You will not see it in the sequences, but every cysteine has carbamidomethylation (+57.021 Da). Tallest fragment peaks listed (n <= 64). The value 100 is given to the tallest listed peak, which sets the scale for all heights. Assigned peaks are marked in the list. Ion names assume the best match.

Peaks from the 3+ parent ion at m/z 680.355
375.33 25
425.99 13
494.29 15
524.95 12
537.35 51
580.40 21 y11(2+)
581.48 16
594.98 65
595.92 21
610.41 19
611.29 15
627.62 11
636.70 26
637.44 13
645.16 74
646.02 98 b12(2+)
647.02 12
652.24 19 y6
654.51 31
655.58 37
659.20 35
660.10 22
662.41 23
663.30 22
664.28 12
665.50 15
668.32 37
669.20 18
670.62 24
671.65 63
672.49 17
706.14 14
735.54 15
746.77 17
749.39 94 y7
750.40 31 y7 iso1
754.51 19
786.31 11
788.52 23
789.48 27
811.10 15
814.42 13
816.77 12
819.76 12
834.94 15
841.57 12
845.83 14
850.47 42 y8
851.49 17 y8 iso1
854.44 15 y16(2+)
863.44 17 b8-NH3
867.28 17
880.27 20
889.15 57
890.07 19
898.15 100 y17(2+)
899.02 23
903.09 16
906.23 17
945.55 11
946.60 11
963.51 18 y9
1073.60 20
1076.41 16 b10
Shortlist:
1. MISADKFSPVLTPFSAEAK	very high, 99%
Theoretical neutral mass: 2038.0445 Da | Explained intensity: 29% | Bond coverage: 7 of 18 | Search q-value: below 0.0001 | Neutral mass: 2038.043 Da

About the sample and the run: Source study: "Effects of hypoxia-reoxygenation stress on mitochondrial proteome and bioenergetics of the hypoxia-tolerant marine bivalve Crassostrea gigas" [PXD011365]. Taxonomy: Magallana gigas. Recorded for this sample: material: gill mitochondria; extract: phosphoprotein-enriched mitochondrial proteins. The proteins were cleaved with trypsin. MS2 resolution: low (0.5 m/z tolerance).